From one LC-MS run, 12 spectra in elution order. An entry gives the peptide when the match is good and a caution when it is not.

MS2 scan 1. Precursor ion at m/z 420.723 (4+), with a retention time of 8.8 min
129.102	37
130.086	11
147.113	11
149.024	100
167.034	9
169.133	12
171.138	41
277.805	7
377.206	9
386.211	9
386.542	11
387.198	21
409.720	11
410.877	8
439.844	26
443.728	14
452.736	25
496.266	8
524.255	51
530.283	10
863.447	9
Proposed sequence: TERHPPVSPSSKTEK [0.99]
Monoisotopic mass: 1678.8638 Da
Share of listed intensity explained: 50%
Neutral mass: 1678.863 Da
Order not fixed by the main ion series: T1-R3, P6-V7, P9-K12, T13-E14
Fragment assignments: 129.102 -> y1-H2O+, 130.086 -> y1-NH3+, 147.113 -> y1+, 377.206 -> y3+, 386.211 -> y11+++, 386.542 -> y11+++ M+1, 387.198 -> b3+, 443.728 -> b8-H2O++, 452.736 -> b8++, 524.255 -> b4+, 530.283 -> y10++, 863.447 -> y8+

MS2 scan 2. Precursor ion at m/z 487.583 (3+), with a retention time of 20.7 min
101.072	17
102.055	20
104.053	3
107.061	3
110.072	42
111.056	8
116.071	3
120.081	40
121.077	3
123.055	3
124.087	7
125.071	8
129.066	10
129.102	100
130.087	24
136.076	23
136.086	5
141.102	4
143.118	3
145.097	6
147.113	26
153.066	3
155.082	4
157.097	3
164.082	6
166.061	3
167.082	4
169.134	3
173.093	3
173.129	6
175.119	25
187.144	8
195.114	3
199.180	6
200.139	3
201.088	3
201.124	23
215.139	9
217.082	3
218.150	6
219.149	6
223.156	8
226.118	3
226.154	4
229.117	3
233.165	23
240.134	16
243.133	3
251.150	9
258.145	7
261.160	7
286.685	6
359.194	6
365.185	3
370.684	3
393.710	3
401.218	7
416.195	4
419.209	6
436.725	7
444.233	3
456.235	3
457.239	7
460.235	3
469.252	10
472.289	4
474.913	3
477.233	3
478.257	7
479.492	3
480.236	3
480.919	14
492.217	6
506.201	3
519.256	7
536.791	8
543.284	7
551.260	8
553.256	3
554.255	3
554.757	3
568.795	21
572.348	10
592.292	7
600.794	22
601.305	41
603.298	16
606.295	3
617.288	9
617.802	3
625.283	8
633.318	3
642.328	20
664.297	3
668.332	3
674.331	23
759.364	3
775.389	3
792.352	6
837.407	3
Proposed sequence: IFVNDDRHVM(ox)AK [0.99]
Monoisotopic mass: 1459.7242 Da
Share of listed intensity explained: 44%
Neutral mass: 1459.727 Da
Order not fixed by the main ion series: N4-D5, D6-V9
Fragment assignments: 104.053 -> immonium M, 110.072 -> immonium H, 120.081 -> immonium F, 129.102 -> y1-H2O+, 130.087 -> y1-NH3+, 147.113 -> y1+, 200.139 -> y2-H2O+, 201.124 -> y2-NH3+, 218.150 -> y2+, 233.165 -> a2+, 261.160 -> b2+, 365.185 -> y3+, 436.725 -> y7++, 519.256 -> y9-CH4SO++, 551.260 -> y9++, 568.795 -> y10-CH4SO++, 600.794 -> y10++, 642.328 -> y11-CH4SO++, 674.331 -> y11++

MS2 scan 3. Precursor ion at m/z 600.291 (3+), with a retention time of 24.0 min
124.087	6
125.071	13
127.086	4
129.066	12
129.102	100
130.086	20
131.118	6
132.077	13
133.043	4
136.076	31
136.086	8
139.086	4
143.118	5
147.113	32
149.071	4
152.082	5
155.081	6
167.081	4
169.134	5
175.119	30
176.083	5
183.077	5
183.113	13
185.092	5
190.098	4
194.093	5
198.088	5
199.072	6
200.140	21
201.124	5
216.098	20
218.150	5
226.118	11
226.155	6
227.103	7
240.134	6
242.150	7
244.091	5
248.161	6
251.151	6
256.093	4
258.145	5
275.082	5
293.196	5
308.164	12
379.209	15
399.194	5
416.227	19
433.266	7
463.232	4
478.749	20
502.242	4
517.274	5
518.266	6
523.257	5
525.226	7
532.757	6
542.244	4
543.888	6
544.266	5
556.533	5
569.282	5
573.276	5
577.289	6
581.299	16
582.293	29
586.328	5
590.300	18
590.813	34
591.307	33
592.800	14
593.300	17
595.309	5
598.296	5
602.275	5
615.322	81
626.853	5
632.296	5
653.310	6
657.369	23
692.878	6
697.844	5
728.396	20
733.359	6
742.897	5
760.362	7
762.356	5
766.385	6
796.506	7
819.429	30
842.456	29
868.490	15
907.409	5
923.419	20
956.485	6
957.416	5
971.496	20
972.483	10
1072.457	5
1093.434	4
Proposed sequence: IHSSVGSC(cam)ENIPSQQR [0.99]
Monoisotopic mass: 1797.8428 Da
Share of listed intensity explained: 21%
Neutral mass: 1797.851 Da
Order not fixed by the main ion series: I1-H2, S3-G6, S7-C8, S13-Q15
Fragment assignments: 133.043 -> immonium C(cam), 175.119 -> y1+, 251.151 -> b2+, 308.164 -> y5++, 518.266 -> y4+, 581.299 -> b6+, 598.296 -> y5-NH3+, 615.322 -> y5+, 632.296 -> b12-H2O++, 728.396 -> y6+, 842.456 -> y7+, 957.416 -> b9+, 971.496 -> y8+

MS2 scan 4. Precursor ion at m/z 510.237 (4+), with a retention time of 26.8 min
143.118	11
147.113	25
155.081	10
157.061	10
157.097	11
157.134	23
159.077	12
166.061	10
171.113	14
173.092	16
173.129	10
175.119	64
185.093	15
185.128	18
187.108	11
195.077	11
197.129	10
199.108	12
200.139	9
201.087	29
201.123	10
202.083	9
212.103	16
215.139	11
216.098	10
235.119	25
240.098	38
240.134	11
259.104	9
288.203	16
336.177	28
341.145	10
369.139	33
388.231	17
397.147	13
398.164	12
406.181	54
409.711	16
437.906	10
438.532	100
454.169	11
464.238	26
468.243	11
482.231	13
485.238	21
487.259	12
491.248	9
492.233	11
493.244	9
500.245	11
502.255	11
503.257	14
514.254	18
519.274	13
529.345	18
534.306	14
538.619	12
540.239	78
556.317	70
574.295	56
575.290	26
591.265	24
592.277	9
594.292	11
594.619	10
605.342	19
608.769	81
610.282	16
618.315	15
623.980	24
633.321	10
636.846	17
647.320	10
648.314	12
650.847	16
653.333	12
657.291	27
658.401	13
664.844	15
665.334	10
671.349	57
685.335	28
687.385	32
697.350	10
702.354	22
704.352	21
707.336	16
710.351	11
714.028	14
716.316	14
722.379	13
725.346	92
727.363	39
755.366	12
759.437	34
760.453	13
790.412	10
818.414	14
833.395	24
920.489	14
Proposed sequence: (pyro)-QQELKDPHC(cam)RDEMAAAR [0.99]
Monoisotopic mass: 2036.9156 Da
Share of listed intensity explained: 32%
Neutral mass: 2036.919 Da
Order not fixed by the main ion series: Q1-Q2, K5-D6, C9-D11
Fragment assignments: 175.119 -> y1+, 212.103 -> a2+, 240.098 -> b2+, 341.145 -> a3+, 369.139 -> b3+, 388.231 -> y4+, 406.181 -> y10+++, 438.532 -> y11+++, 482.231 -> b4+, 519.274 -> y5+, 540.239 -> y9++, 608.769 -> y10++, 648.314 -> y6+, 657.291 -> y11++, 697.350 -> a6+, 707.336 -> b6-H2O+, 725.346 -> b6+

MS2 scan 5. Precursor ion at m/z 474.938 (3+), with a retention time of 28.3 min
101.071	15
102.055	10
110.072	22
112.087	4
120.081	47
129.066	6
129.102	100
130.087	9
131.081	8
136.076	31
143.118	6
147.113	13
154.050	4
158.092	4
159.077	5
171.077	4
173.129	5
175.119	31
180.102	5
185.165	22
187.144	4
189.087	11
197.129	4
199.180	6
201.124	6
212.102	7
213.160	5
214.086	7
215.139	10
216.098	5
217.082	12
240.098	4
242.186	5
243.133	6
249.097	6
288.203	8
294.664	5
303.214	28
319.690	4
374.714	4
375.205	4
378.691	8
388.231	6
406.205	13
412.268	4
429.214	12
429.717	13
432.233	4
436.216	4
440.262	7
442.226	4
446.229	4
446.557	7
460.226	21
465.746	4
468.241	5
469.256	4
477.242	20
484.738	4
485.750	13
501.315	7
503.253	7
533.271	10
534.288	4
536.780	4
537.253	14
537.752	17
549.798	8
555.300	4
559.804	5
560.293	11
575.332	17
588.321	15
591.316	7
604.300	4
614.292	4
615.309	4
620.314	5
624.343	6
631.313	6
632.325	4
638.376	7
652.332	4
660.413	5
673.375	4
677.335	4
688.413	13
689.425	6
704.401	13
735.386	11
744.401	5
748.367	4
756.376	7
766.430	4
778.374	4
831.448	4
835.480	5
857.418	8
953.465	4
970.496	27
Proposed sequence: RIAAYLFKGNNR [0.99]
Monoisotopic mass: 1421.7892 Da
Share of listed intensity explained: 24%
Neutral mass: 1421.792 Da
Order not fixed by the main ion series: R1-A4, G9-N11
Fragment assignments: 112.087 -> immonium R-NH3, 120.081 -> immonium F, 136.076 -> immonium Y, 158.092 -> y1-NH3+, 175.119 -> y1+, 294.664 -> y5++, 412.268 -> b4+, 460.226 -> y4+, 469.256 -> precursor-NH3+++, 533.271 -> y9-NH3++, 575.332 -> b5+, 588.321 -> y5+, 688.413 -> b6+, 735.386 -> y6+, 831.448 -> y7-NH3+, 835.480 -> b7+
Probably mixed in: ASQQEIQHIVNR/3 at m/z 474.92, with 159.077 -> b2+, 388.231 -> y3+, 501.315 -> y4+, 638.376 -> y5+, 766.430 -> y6+

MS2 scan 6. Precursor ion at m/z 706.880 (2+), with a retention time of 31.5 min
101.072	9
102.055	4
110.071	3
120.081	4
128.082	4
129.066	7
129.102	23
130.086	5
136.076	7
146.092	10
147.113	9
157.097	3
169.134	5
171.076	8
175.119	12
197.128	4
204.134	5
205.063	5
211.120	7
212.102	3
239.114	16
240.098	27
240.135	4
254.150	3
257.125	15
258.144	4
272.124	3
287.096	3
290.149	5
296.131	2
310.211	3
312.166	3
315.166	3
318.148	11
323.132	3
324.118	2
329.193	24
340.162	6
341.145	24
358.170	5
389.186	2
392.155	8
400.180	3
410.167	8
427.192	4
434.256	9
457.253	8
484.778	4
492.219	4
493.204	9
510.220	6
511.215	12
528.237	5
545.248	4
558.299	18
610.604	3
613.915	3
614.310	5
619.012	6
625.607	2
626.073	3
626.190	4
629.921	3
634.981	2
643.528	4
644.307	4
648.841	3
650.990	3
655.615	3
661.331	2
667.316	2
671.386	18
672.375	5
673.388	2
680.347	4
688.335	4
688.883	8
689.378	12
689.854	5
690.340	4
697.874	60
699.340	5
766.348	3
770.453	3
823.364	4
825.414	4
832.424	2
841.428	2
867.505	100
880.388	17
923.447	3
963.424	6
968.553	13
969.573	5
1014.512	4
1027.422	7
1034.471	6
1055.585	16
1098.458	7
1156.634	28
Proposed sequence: QQTSTPVLTQPGR [0.99]
Monoisotopic mass: 1411.7419 Da
Share of listed intensity explained: 54%
Neutral mass: 1411.745 Da
Order not fixed by the main ion series: P11-G12
Fragment assignments: 101.072 -> a1+, 169.134 -> internal-PV-CO, 175.119 -> y1+, 197.128 -> internal-PV, 239.114 -> b2-H2O+, 240.098 -> b2-NH3+, 257.125 -> b2+, 310.211 -> internal-PVL, 312.166 -> y3-NH3+, 329.193 -> y3+, 340.162 -> b3-H2O+, 341.145 -> b3-NH3+, 358.170 -> b3+, 427.192 -> b4-H2O+, 434.256 -> y8++, 457.253 -> y4+, 484.778 -> y9++, 528.237 -> b5-H2O+, 558.299 -> y5+, 671.386 -> y6+, 697.874 -> precursor-H2O++, 770.453 -> y7+, 867.505 -> y8+, 968.553 -> y9+, 1055.585 -> y10+, 1156.634 -> y11+

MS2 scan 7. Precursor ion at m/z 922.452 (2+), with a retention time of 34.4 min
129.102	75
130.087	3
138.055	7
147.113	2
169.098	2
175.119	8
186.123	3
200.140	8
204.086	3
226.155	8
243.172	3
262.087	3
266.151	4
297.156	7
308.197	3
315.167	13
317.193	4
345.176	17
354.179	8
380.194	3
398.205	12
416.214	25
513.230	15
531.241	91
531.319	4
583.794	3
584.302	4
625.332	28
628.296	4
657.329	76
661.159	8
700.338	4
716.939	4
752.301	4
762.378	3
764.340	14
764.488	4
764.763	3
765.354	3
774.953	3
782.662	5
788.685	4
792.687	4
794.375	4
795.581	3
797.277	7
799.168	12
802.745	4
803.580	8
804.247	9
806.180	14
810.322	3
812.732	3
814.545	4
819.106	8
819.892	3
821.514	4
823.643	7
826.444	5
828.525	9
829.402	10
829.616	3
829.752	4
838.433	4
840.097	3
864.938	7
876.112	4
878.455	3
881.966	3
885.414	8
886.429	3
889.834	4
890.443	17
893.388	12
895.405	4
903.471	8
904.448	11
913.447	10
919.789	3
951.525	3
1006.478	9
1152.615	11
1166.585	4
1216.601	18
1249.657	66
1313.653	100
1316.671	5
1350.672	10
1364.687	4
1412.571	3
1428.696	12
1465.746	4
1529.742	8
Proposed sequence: DAKTDPPIIEGNM(ox)EAAR [0.99]
Monoisotopic mass: 1842.8782 Da
Share of listed intensity explained: 60%
Neutral mass: 1842.889 Da
Order not fixed by the main ion series: P7-I8, G11-E14
Fragment assignments: 175.119 -> y1+, 200.140 -> internal-AK, 262.087 -> internal-NM(ox), 297.156 -> b3-H2O+, 308.197 -> internal-PPI, 315.167 -> b3+, 317.193 -> y3+, 345.176 -> internal-KTD, 398.205 -> b4-H2O+, 416.214 -> b4+, 513.230 -> b5-H2O+, 531.241 -> b5+, 625.332 -> y12-CH4SO++, 628.296 -> b6+, 657.329 -> y12++, 700.338 -> y7-CH4SO+, 764.340 -> y7+, 765.354 -> y14++, 829.402 -> y15++, 838.433 -> b8+, 864.938 -> y16++, 893.388 -> y8+, 913.447 -> precursor-H2O++, 951.525 -> b9+, 1006.478 -> y9+, 1216.601 -> y11+, 1249.657 -> y12-CH4SO+, 1313.653 -> y12+, 1364.687 -> y13-CH4SO+, 1428.696 -> y13+, 1529.742 -> y14+

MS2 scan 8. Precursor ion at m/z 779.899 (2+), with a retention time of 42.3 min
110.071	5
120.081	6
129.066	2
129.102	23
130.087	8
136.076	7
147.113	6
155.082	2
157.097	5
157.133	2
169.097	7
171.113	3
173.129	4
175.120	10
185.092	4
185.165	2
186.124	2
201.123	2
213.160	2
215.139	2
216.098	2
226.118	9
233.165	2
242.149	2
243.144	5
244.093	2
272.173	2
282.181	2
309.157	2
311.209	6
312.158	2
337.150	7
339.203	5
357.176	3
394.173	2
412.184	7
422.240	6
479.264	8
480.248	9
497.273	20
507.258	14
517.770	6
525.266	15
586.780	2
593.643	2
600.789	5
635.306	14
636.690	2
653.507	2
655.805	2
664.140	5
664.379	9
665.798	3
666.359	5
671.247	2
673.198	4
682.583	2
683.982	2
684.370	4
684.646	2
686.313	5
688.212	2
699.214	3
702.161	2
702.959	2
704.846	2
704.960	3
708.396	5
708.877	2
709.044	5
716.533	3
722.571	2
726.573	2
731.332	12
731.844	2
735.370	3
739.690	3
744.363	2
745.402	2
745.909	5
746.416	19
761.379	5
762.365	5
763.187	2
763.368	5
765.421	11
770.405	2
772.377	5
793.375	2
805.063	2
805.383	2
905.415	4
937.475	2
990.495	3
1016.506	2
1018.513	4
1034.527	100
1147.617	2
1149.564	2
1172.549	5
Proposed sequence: GEGPAIPGDTPPPTPR [0.99]
Monoisotopic mass: 1557.7787 Da
Share of listed intensity explained: 40%
Neutral mass: 1557.783 Da
Order not fixed by the main ion series: G1-G3, P4-A5, G8-D9, P11-T14
Fragment assignments: 175.120 -> y1+, 216.098 -> a3+, 226.118 -> internal-GPA, 244.093 -> b3+, 272.173 -> y2+, 282.181 -> internal-PAI, 339.203 -> internal-GPAI, 394.173 -> b5-H2O+, 412.184 -> b5+, 497.273 -> a6+, 507.258 -> b6-H2O+, 517.770 -> y10++, 525.266 -> b6+, 664.379 -> y6+, 765.421 -> y7+, 937.475 -> y9+, 1016.506 -> y10-H2O+, 1034.527 -> y10+, 1147.617 -> y11+

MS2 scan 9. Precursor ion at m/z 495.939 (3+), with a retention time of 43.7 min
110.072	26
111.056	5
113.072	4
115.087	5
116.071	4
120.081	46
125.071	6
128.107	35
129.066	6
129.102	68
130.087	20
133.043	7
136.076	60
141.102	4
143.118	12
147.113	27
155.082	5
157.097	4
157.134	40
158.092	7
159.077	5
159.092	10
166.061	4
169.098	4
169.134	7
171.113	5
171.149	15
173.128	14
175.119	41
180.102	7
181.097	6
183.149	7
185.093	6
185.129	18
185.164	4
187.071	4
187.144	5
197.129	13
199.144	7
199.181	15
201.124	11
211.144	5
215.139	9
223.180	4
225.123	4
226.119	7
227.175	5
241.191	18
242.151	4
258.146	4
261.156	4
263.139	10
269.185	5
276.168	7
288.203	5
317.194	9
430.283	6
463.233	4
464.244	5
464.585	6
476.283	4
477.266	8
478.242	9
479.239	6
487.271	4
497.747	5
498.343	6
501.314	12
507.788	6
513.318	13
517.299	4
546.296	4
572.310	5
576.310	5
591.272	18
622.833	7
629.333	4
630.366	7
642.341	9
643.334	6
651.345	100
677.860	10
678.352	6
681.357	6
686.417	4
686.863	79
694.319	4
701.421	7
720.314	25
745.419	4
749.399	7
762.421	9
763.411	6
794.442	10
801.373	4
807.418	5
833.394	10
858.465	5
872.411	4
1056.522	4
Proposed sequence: LAGTERDLEAIAAR [0.99]
Monoisotopic mass: 1484.7947 Da
Share of listed intensity explained: 31%
Neutral mass: 1484.795 Da
Order not fixed by the main ion series: D7-E9, A10-I11
Fragment assignments: 157.134 -> a2+, 158.092 -> y1-NH3+, 175.119 -> y1+, 185.129 -> b2+, 242.151 -> b3+, 317.194 -> y3+, 501.314 -> y5+, 507.788 -> y9++, 572.310 -> y10++, 576.310 -> b11-H2O++, 622.833 -> y11++, 642.341 -> y12-H2O++, 651.345 -> y12++, 677.860 -> y13-H2O++, 678.352 -> y13-NH3++, 686.863 -> y13++, 858.465 -> y8+

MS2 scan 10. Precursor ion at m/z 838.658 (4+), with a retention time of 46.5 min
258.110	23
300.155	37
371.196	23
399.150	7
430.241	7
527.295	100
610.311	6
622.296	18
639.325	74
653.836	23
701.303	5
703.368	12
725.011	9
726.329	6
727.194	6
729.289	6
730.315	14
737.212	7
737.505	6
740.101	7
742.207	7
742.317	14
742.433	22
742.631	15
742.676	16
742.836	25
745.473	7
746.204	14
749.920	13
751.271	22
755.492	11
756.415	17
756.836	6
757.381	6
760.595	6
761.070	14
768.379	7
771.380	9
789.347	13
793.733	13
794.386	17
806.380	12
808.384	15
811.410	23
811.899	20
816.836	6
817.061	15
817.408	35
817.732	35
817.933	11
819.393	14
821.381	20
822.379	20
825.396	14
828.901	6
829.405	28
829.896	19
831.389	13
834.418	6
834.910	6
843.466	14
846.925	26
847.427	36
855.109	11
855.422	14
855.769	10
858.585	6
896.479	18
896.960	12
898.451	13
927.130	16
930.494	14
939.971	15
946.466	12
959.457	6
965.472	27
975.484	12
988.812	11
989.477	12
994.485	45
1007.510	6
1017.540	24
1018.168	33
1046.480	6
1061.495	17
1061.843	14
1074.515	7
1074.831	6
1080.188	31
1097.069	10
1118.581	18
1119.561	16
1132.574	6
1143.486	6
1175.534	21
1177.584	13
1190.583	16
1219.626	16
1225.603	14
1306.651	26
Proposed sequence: LGEASDSELADADKASVASEVSTTSSTSKPPTGR [0.99]
Monoisotopic mass: 3350.5961 Da
Share of listed intensity explained: 45%
Neutral mass: 3350.603 Da
Order not fixed by the main ion series: G2-E3, S7-E8, D13-K14, S16-V17, S19-E20, S28-K29, P31-R34
Fragment assignments: 258.110 -> internal-GEA, 300.155 -> b3+, 371.196 -> b4+, 430.241 -> y4+, 527.295 -> y5+, 610.311 -> y12++, 653.836 -> y13++, 703.368 -> y14++, 742.433 -> y7+, 793.733 -> y24+++, 811.410 -> y16++, 817.408 -> y25+++, 821.381 -> b17-H2O++, 843.466 -> y8+, 846.925 -> y17++, 847.427 -> y17++ M+1, 855.109 -> y26+++, 927.130 -> y28+++, 930.494 -> y9+, 939.971 -> y19++, 965.472 -> y29+++, 975.484 -> y20++, 994.485 -> y30+++, 1017.540 -> y10+, 1018.168 -> y31+++, 1080.188 -> y33+++, 1097.069 -> y22++, 1118.581 -> y11+, 1132.574 -> y23++, 1219.626 -> y12+, 1225.603 -> y25++, 1306.651 -> y13+

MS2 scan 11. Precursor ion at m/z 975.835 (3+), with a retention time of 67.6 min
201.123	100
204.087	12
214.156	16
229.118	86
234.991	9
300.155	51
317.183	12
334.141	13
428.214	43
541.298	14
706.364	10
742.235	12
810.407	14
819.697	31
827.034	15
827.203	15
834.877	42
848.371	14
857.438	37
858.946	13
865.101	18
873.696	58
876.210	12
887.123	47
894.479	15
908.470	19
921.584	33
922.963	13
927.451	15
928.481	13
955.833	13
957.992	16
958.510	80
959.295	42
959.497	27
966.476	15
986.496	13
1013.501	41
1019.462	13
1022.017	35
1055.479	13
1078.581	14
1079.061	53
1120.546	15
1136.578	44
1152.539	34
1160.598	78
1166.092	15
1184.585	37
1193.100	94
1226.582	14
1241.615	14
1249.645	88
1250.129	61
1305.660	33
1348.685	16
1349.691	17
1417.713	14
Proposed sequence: DLAQINDLQAQLEEANKEKQELQEK [0.90]
Monoisotopic mass: 2924.4727 Da
Share of listed intensity explained: 35%
Neutral mass: 2924.483 Da
Order not fixed by the main ion series: D1-L2, N6-L8, A10-K25
Fragment assignments: 201.123 -> a2+, 229.118 -> b2+, 300.155 -> b3+, 428.214 -> b4+, 541.298 -> b5+, 957.992 -> y16++, 1013.501 -> y17-NH3++, 1022.017 -> y17++, 1184.585 -> y20-NH3++, 1193.100 -> y20++, 1249.645 -> y21++

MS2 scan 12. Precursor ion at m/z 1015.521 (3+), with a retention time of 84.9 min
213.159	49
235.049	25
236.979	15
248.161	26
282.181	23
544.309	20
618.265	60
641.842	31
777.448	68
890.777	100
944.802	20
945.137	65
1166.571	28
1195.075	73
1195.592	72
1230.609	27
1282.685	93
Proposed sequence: VLYPALGPDGSALFDM(ox)VPHAAEPGYLVTK [0.60]
Neutral mass: 3043.541 Da
Fragment assignments: 213.159 -> b2+, 248.161 -> y2+, 282.181 -> internal-PAL, 544.309 -> b5+, 641.842 -> y12++, 777.448 -> y7+, 944.802 -> y27+++, 945.137 -> y27+++ M+1, 1282.685 -> y12+

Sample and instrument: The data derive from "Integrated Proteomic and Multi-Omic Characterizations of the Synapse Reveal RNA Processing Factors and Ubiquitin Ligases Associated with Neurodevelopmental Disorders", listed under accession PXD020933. Organisms in this study: Homo sapiens and Mus musculus. Protein digestion was performed with trypsin. Acquisition details: instrument Q Exactive, fragmentation HCD.